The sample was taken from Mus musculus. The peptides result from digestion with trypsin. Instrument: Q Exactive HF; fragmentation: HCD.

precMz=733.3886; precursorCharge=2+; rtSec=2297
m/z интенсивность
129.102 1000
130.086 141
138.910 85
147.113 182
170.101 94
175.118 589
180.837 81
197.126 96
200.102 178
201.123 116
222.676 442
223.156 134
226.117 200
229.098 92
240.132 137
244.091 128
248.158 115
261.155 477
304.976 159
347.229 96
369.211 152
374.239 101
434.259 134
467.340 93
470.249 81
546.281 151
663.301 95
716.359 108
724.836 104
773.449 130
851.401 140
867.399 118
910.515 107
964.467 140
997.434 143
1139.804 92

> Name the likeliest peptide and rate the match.
- AQDQLHSALQLNK | 0.99

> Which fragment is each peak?
y1-H2O+ (129.102) | y1-NH3+ (130.086) | y1+ (147.113) | b2+ (200.102) | y2+ (261.155) | y3+ (374.239) | y7+ (773.449) | b8+ (851.401) | y8+ (910.515)

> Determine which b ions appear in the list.
b2 and b8.

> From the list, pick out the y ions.
y1, y2, y3, y7 and y8.

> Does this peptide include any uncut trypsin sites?
There are none.

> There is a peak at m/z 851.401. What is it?
The peak at m/z 851.401 comes from b8+, that is, the first 8 residues (AQDQLHSA), charge 1+.